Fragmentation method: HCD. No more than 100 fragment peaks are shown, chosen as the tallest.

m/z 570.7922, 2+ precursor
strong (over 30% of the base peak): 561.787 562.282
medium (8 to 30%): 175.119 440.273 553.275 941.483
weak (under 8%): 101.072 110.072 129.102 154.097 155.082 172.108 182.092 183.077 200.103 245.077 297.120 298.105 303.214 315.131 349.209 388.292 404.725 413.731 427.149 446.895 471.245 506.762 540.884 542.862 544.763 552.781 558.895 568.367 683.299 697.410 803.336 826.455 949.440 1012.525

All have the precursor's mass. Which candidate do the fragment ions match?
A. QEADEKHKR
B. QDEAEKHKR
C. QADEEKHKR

Choice C (QADEEKHKR). b and y ions matched to peaks: 8 for A, 8 for B and 14 for C.

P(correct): 99%
Fragment annotation: 101.072 a1, 110.072 imm H, 172.108 a2, 175.119 y1, 182.092 b2-H2O, 183.077 b2-NH3, 200.103 b2, 245.077 internal-DE, 297.120 b3-H2O, 298.105 b3-NH3, 303.214 y2, 315.131 b3, 349.209 y5(2+), 404.725 y6-H2O(2+), 413.731 y6(2+), 427.149 b4-NH3, 440.273 y3, 471.245 y7(2+), 506.762 y8(2+), 561.787 precursor-H2O(2+), 562.282 precursor-NH3(2+), 568.367 y4, 683.299 b6-H2O, 697.410 y5, 826.455 y6, 941.483 y7, 949.440 b8-NH3, 1012.525 y8